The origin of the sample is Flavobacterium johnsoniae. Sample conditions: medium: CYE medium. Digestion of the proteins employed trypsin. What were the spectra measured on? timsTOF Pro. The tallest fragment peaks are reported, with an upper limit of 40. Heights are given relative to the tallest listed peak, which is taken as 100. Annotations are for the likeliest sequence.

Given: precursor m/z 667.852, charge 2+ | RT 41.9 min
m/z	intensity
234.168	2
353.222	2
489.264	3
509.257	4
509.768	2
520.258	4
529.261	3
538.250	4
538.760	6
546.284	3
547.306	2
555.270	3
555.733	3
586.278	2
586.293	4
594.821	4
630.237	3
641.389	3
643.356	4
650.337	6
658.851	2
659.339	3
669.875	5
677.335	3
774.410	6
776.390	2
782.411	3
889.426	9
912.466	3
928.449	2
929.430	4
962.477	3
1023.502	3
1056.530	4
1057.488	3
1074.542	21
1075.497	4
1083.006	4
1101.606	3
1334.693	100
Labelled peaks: {"489.26": "y4", "546.28": "y5", "774.41": "y7", "889.43": "y8", "509.26": "y9^2", "1074.54": "y10", "1075.50": "b10", "538.25": "b10^2", "529.26": "y5-NH3", "1056.53": "y10-H2O", "1057.49": "b10-H2O", "586.28": "b11-NH3^2", "658.85": "precursor-H2O^2", "659.34": "precursor-NH3^2", "1334.69": "precursor"}
Peptide call: FLGKDDLGNDIK
Confidence: 99%
Could also be: n/a
Calculated mass: 1333.6878 Da
Matched intensity: 67%
Cleavages seen: 7 of 11
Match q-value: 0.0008
From protein: Outer membrane protein beta-barrel domain-containing protein (SAMN05444388_102608, A0A1M6WKS6)
Protein positions: 79-90
Peptide ends: one end was not made by the enzyme